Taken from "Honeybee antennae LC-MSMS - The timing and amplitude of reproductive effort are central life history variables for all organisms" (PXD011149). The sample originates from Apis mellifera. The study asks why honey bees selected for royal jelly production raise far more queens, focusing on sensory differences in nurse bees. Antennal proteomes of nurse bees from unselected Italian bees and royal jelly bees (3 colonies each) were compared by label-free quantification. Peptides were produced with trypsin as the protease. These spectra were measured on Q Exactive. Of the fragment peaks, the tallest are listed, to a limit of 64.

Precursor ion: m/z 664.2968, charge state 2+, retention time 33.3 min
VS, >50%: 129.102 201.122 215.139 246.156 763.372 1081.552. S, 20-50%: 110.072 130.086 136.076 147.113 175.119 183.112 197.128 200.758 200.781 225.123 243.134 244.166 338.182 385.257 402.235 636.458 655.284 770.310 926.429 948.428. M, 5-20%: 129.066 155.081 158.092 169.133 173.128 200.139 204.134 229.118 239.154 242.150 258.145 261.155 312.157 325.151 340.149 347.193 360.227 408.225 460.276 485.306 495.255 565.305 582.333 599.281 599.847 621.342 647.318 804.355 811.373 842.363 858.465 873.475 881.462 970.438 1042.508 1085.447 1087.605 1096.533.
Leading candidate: ELDSLDC(+57.02)SGFGK (0.99)
Modified residues: carbamidomethylation on C7
Formula: C55H86N14O22S
Error: +2.2 ppm
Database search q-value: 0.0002
Organism: Apis mellifera
Annotated peaks: {"147.113": "y1", "204.134": "y2", "408.225": "y4", "495.255": "y5", "655.284": "y6", "770.310": "y7", "970.438": "y9", "1085.447": "y10", "243.134": "b2", "129.102": "y1-H2O", "130.086": "y1-NH3", "225.123": "b2-H2O", "340.149": "b3-H2O", "215.139": "a2"}